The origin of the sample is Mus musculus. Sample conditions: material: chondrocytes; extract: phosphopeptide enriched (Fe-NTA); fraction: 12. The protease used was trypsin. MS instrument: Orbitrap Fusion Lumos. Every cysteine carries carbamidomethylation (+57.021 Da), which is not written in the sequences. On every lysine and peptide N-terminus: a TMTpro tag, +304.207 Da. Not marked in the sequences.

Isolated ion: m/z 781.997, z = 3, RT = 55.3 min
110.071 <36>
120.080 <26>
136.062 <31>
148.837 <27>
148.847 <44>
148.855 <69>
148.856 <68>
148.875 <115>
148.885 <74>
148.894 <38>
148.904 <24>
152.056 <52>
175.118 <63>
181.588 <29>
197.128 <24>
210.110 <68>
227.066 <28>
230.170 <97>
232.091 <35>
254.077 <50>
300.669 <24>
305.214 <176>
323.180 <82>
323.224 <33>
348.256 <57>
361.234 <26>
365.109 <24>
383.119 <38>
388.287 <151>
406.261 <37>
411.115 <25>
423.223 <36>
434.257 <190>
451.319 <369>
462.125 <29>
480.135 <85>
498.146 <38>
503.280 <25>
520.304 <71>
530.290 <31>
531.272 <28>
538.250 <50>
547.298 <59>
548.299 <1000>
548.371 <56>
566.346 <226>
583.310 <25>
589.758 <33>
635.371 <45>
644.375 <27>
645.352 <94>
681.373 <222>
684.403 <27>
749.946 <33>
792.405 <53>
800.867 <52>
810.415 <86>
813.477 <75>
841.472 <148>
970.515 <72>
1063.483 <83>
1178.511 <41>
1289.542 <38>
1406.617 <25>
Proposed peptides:
* ENPPVEDS(ph)S(ph)DEDDK [near certain, 99%]
Calculated monoisotopic mass: 2342.9690 Da; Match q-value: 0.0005; Protein match: Dolichyl-diphosphooligosaccharide--protein glycosyltransferase subunit STT3B (Stt3b, Q3TDQ1); Protein positions: 488-501; Species: Mus musculus; Observed mass: 2342.969 Da
Peak identities:
548.299 b2
451.319 y1
566.346 y2
681.373 y3
434.257 b1
305.214 cleaved tag
841.472 b5
645.352 b3
810.415 y4
813.477 a5
970.515 b6
520.304 a2
792.405 y4-H2O
538.250 int. PPVED
406.261 a1
423.223 int. PPVE
530.290 b2-H2O
531.272 b2-NH3
197.128 int. PV